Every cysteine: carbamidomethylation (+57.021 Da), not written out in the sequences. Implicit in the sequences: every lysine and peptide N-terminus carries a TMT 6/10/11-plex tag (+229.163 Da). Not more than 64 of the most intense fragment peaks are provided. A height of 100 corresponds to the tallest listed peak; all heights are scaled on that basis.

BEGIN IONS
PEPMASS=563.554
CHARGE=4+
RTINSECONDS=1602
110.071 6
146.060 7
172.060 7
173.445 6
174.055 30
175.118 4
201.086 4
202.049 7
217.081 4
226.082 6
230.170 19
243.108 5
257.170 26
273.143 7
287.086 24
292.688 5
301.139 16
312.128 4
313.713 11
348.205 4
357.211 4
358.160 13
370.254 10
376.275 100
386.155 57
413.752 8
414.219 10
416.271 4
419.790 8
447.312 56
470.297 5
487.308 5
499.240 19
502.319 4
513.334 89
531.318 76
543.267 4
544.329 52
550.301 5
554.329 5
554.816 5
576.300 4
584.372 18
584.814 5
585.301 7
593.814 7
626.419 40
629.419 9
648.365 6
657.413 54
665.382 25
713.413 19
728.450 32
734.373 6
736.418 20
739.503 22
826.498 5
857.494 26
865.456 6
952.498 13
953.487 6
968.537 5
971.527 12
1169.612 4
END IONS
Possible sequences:
  VSAGLAENQSLSEAW(+31.99)AK - 0.90
PTMs: dioxidation on W15 | Chemical formula: C92[13C]8H161N23[15N]2O33 | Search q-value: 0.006 | Species: Arabidopsis thaliana | Observed mass: 2250.187 Da | Residues the ladder does not order: V1-S2, Q9-L11
Matched peaks: y1 376.275, y2 447.312, b5 657.413, b4 544.329, b6 728.450, b7 857.494, y3 665.382, y4 736.418, tag ion 230.170, y6 952.498, b8 971.527, a5 629.419, y5 865.456, b3 487.308, b2 416.271

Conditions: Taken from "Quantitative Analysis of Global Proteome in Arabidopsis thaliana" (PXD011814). The sample was sourced from Arabidopsis thaliana. Sample conditions: material: seedling. Digestion protease: trypsin. The mass spectrometer used was Q Exactive, with HCD as the fragmentation method.